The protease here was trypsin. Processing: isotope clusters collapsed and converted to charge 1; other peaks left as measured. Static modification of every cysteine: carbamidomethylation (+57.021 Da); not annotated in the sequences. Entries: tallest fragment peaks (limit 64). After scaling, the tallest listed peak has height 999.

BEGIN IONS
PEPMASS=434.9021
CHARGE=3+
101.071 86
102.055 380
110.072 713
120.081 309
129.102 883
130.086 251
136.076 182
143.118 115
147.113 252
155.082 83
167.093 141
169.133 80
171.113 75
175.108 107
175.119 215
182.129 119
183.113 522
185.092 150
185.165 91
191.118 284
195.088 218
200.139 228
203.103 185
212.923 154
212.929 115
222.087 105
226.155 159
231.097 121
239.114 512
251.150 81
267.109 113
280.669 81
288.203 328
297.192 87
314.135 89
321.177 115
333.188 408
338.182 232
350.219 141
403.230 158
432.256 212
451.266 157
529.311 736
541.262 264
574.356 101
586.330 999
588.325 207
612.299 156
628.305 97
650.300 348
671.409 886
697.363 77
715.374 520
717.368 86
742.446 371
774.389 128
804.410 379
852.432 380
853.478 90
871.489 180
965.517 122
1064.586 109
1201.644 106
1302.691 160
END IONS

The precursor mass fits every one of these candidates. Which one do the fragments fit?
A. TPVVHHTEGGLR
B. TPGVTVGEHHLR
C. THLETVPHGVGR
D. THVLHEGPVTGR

Answer: D, THVLHEGPVTGR. In terms of matched b and y ions, the counts are 3 for A, 3 for B, 4 for C and 16 for D.

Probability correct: 0.99
Ions assigned: 175.119 is y1, 333.188 is y3, 432.256 is y4, 529.311 is y5, 586.330 is y6, 715.374 is y7, 852.432 is y8, 965.517 is y9, 1064.586 is y10, 1201.644 is y11, 239.114 is b2, 338.182 is b3, 451.266 is b4, 588.325 is b5, 717.368 is b6, 774.389 is b7, 697.363 is y7-H2O, 1302.691 is precursor, 350.219 is int HVL, 102.055 is imm E, 110.072 is imm H